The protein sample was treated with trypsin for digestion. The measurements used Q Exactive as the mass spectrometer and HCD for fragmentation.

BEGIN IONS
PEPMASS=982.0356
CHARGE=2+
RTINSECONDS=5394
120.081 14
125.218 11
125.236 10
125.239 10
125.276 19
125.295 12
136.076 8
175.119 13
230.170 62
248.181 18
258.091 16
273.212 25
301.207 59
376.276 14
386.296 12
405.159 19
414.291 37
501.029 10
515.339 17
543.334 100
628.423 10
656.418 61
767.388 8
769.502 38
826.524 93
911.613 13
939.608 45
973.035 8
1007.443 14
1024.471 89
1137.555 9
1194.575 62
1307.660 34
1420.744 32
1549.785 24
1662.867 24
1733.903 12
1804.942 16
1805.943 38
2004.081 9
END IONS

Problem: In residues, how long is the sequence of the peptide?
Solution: It contains 16 residues.

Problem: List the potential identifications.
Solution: [TMT6plex]-ALELLGIPC[Carbamidomethyl]FLGGMSR
Confidence: 99%
Other contenders: nothing close

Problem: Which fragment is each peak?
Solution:
* 543.334 = b3
* 826.524 = b6
* 1024.471 = y9
* 230.170 = cleaved tag
* 1194.575 = y11
* 656.418 = b4
* 301.207 = b1
* 939.608 = b7
* 769.502 = b5
* 414.291 = b2
* 1307.660 = y12
* 1420.744 = y13
* 273.212 = a1
* 1662.867 = y15
* 1549.785 = y14
* 405.159 = internal PC[Carbamidomethyl]F
* 515.339 = a3
* 258.091 = internal PC[Carbamidomethyl]
* 120.081 = immonium F
* 1007.443 = y9-NH3
* 911.613 = a7
* 175.119 = y1
* 386.296 = a2
* 628.423 = a4
* 1137.555 = y10
* 767.388 = y7
* 973.035 = p-H2O(2+)